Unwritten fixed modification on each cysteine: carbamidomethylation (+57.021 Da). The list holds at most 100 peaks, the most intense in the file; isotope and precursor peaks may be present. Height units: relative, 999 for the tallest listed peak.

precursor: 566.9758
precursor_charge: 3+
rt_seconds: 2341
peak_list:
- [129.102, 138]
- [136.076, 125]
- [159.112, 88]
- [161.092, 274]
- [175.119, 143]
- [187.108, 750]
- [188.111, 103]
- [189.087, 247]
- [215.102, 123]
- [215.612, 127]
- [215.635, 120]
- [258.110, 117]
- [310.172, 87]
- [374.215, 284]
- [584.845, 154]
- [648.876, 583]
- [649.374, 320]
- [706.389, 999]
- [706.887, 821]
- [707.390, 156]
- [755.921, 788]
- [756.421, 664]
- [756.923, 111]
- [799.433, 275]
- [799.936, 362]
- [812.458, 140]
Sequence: TSVDQTVRPLLDQAR - 99%
Precursor mass error: -0.3 ppm
Backbone bonds with an ion: 8 of 14
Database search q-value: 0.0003
Precursor neutral mass: 1697.906 Da
Fragment assignments:
internal SV-CO 159.112
a2 161.092
y1 175.119
internal SV 187.108
internal SV iso1 188.111
b2 189.087
internal VD 215.102
y3 374.215
y10^2 584.845
y11^2 648.876
y11^2 iso1 649.374
y12^2 706.389
y12^2 iso1 706.887
y12^2 iso2 707.390
y13^2 755.921
y13^2 iso1 756.421
y13^2 iso2 756.923
y14^2 799.433
y14^2 iso1 799.936
y7 812.458

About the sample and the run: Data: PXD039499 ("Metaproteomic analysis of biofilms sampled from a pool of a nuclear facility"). Sample conditions: organism: biofilm bacterial community (Sphingomonas, Caulobacter, Acidovorax); material: biofilm scraped from pool wall; setting: storage pool for radioactive materials in a nuclear facility. Digestion of the proteins employed trypsin. Instrument for these spectra: Q Exactive HF.